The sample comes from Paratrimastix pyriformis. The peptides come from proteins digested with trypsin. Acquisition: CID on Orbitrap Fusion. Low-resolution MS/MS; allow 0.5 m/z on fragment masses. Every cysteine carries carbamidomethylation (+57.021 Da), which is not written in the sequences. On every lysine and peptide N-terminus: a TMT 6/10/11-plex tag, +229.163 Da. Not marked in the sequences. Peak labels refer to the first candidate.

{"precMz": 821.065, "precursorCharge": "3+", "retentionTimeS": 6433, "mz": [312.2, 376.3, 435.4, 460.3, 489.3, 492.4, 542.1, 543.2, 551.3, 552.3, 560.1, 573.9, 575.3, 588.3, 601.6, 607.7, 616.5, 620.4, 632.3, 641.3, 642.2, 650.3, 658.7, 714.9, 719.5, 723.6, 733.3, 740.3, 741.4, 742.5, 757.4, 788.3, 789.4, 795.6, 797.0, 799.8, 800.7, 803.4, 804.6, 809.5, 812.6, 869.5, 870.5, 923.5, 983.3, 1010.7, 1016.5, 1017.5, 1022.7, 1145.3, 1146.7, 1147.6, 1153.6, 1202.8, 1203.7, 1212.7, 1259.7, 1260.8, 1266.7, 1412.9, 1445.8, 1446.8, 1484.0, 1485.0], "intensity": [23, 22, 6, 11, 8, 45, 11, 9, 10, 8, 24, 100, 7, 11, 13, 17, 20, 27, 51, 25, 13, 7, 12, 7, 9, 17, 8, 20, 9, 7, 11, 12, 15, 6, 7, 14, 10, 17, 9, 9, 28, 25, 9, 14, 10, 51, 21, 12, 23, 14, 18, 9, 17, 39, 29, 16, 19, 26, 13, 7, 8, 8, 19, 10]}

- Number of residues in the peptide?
  18 residues in total.

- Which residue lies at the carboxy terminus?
  Arginine, written R.

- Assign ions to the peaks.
  492.4: b6²⁺ | 1202.8: y10 | 1203.7: y10+i | 641.3: y5 | 869.5: y7 or b5 | 312.2: y2 | 1016.5: y8 | 740.3: y6 or y12²⁺ | 1259.7: b8 | 1146.7: b7 | 723.6: b10²⁺ | 642.2: y5+i | 1017.5: y8+i | 658.7: b9²⁺ or y11²⁺ | 1147.6: b7+i | 1445.8: b10 | 1446.8: b10+i

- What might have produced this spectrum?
  #1 VM[Oxidation]QQHNYIGEFEVVDDHR	probable

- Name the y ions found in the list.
  y2, y5, y8 and y10.

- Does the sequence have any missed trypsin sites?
  None were missed.

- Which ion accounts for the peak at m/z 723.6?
  m/z 723.6 is assigned as b10²⁺, that is, the first 10 residues (VMQQHNYIGE), charge 2+.

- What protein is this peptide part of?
  40S ribosomal protein S15a (PAPYR_7489, A0ABQ8UJZ8), residues 40 to 57.